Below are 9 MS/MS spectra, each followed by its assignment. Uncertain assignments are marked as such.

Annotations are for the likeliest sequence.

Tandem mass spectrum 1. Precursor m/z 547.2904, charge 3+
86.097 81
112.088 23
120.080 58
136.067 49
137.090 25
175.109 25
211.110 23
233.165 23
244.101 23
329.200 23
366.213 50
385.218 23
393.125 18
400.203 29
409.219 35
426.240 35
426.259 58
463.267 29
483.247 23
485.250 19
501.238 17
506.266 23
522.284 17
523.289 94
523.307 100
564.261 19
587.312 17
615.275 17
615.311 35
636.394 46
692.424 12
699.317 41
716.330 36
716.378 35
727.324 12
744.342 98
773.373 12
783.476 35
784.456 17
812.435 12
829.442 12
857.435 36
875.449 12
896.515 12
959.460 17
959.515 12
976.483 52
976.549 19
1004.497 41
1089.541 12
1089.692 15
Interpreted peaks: y3 +GPR = 329.200; y4 +P = 426.259; y5 +P = 523.307; y6 +I = 636.394; y7 +F = 783.476; b3 +RNE = 400.203; b4 +T = 501.238; b6 +NE = 744.342; b7 +L = 857.435; b8 +F = 1004.497; y4-NH3 = 409.219; b4-H2O = 483.247; b6-NH3 = 727.324; Imm-L/I = 86.097; Imm-R-NH3 = 112.088; Imm-F = 120.080
Best candidate: RNETNELFIPPGPR [fairly high]

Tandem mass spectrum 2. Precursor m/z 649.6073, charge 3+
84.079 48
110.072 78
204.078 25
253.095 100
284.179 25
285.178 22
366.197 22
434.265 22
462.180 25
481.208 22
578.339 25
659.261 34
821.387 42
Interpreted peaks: b2 +DH = 253.095; b4 +LD = 481.208; Imm-K-NH3 = 84.079; Imm-H = 110.072
Best candidate: DHLDYHGDM(+15.99)EHYEAAK [low]

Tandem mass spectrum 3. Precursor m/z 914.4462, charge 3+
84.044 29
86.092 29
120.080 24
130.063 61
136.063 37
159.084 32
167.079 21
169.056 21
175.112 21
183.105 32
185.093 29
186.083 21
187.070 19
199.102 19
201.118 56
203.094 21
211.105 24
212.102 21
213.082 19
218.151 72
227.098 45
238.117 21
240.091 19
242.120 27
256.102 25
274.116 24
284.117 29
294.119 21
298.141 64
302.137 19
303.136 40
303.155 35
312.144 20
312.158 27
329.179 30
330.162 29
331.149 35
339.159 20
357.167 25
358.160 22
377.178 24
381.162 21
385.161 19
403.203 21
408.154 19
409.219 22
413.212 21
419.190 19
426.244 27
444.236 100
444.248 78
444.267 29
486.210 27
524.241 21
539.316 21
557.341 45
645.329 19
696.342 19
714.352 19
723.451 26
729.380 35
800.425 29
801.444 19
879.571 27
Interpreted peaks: y2 +AK = 218.151; y4 +PE = 444.248; y7 +GDL = 729.380; y8 +A = 800.425; b3 +EVT = 330.162; y3-H2O = 329.179; y5-H2O = 539.316; b2-H2O = 211.105; b3-H2O = 312.158; Imm-E-H2O = 84.044
Best candidate: EVTTAETYSWTQGSWTLAGDLPEAK [low]

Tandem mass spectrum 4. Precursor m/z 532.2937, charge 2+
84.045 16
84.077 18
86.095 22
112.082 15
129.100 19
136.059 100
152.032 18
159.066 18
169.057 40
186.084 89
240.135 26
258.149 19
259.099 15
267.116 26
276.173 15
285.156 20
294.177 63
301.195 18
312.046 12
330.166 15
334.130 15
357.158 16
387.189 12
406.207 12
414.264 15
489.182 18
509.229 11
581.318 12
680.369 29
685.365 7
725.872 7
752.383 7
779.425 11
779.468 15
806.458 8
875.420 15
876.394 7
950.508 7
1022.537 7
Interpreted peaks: y2 +FK = 294.177; y6 = 680.369; y7 +V = 779.425; b2 +GQ = 186.084; b3 +V = 285.156; y1-H2O = 129.100; b2-NH3 = 169.057; b8-H2O = 752.383; internal TID = 330.166; Imm-L/I = 86.095
Best candidate: GQVVGTIDFK [fairly high]

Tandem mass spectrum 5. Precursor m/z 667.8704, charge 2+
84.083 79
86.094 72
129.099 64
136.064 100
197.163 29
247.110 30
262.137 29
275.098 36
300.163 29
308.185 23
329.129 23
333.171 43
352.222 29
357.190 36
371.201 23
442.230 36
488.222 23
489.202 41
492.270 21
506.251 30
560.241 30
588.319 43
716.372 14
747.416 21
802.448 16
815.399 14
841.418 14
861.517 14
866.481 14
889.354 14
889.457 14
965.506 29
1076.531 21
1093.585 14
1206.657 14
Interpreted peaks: y2 +DK = 262.137; y8 = 802.448; y9 +Y = 965.506; y10 +Q = 1093.585; y11 +L = 1206.657; b6 = 747.416; y10-NH3 = 1076.531; Imm-K-NH3 = 84.083; Imm-L/I = 86.094
Best candidate: KLQYVDAALADK [fairly high]

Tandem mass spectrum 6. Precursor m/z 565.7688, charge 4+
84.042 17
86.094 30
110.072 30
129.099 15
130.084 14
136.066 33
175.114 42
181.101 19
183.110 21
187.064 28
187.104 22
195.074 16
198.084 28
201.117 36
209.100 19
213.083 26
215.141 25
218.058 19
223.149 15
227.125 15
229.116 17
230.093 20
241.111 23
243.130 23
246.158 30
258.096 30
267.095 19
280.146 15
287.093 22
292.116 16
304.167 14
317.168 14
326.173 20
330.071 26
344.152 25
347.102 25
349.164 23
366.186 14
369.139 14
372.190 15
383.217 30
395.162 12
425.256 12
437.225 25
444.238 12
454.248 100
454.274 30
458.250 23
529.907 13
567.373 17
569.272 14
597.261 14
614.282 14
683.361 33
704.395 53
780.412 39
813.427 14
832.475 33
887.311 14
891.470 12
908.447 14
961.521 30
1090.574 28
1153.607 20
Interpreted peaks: y2 +AR = 246.158; y3 +H = 383.217; y4 +A = 454.248; y6 +HI = 704.395; b6 = 614.282; y3-NH3 = 366.186; y4-NH3 = 437.225; b6-NH3 = 597.261; internal C(+57.02)GE = 347.102; Imm-H = 110.072
Best candidate: VDLDGNPC(+57.02)GELEEQHIAHAR [fairly high]

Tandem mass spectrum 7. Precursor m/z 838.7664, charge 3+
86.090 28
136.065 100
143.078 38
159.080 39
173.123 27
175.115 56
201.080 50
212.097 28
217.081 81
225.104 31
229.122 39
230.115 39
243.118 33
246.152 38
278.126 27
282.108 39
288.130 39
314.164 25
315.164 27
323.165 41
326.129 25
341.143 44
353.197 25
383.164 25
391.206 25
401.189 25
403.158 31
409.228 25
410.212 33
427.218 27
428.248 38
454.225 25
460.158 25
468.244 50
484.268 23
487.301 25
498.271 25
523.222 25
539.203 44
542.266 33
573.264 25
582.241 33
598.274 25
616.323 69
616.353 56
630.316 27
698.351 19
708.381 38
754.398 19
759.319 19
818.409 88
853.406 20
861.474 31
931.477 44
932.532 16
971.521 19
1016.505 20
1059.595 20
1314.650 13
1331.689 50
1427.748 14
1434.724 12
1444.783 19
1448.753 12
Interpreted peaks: y2 +AR = 246.152; y4 +QL = 487.301; y5 +E = 616.353; y7 +SD = 818.409; y8 +L = 931.477; b3 +AAS = 230.115; y7-NH3 2+ = 401.189; y12-NH3 = 1314.650; y13-NH3 = 1427.748; b4-H2O = 341.143
Best candidate: AASEAIAEVEVISANQLSDEQLAR [fairly high]

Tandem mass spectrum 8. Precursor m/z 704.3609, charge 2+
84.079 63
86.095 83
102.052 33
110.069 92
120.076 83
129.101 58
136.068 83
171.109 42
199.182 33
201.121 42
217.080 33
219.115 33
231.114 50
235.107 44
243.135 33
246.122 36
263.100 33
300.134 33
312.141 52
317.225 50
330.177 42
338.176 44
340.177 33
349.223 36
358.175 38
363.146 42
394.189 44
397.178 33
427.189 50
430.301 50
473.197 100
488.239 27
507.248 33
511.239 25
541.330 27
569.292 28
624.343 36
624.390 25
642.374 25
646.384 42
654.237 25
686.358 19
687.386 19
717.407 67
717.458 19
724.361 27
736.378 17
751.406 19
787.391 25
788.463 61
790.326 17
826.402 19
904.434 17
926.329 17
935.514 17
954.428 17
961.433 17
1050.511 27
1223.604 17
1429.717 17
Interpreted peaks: y4 = 430.301; y6 +SE = 646.384; y7 +A = 717.407; y8 +A = 788.463; y9 +F = 935.514; b3 +(-17.03)-QFV = 358.175; b4 +D = 473.197; y1-H2O = 129.101; y5-H2O = 541.330; a2 = 231.114; a3 = 330.177; Imm-L/I = 86.095
Best candidate: (-17.03)-QFVDFAASELGIK [high]

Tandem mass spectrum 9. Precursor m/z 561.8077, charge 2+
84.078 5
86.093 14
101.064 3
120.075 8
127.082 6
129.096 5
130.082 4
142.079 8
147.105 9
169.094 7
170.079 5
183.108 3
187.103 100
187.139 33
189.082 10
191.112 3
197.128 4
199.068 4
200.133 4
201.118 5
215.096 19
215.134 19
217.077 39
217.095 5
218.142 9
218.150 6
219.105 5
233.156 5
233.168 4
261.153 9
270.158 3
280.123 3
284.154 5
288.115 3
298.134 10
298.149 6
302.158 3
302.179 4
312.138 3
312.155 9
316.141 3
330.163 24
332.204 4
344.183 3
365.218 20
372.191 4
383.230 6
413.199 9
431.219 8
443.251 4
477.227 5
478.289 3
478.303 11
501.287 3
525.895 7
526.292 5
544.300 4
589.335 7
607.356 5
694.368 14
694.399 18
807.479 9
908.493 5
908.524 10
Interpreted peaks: y2 +AK = 218.150; y3 +F = 365.218; y4 +L = 478.303; y5 +E = 607.356; y6 +S = 694.368; y8 +TI = 908.524; y5-H2O = 589.335
Best candidate: DVTISELFAK [fairly high]

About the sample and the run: This sample is of Klebsiella pneumoniae origin. Digested with trypsin. The mass spectrometer used for acquisition was TripleTOF 5600.